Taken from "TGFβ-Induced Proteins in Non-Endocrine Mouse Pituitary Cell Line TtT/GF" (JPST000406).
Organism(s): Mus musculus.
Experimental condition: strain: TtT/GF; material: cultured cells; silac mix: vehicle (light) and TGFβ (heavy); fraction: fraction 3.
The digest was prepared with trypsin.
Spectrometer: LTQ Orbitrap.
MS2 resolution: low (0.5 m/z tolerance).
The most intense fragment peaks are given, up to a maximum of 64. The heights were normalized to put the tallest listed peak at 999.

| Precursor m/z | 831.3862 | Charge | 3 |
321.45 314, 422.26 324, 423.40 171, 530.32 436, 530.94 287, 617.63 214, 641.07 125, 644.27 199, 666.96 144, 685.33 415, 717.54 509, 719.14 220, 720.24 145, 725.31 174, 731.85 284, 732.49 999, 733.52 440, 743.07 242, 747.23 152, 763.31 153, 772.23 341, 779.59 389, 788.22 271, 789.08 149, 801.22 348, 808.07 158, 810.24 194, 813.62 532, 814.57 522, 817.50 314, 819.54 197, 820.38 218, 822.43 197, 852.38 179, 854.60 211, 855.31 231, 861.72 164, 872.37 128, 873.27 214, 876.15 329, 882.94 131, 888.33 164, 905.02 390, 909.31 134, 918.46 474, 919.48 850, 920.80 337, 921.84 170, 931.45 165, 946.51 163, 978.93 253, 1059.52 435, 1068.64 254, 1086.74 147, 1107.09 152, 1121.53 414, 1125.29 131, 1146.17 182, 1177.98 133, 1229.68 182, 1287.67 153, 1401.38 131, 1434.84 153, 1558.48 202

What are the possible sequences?
VYC[Carbamidomethyl]DFSTGETC[Carbamidomethyl]IQAQPVNTPAK[Label:13C(6)] (99%)

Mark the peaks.
321.45 = y3 | 422.26 = y4 | 732.49 = y7 | 931.45 = y9 | 666.96 = y12^2 | 685.33 = b5 | 772.23 = b6 | 873.27 = b7 | 978.93 = b17^2 | 1086.74 = b19^2 | 855.31 = b7-18 | 808.07 = b14-18^2 | 530.32 = y10^2 or b9^2 | 717.54 = y13^2 or b12^2 | 1059.52 = y10 or b9 | 733.52 = y7 iso1

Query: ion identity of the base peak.
m/z 732.49 is identified as y7, representing the last 7 residues (PVNTPAK), charge 1+.

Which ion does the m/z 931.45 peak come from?
That's y9 at m/z 931.45, in other words the last 9 residues (AQPVNTPAK), charge 1+.

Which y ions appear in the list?
y3, y4, y7, y9 and y12.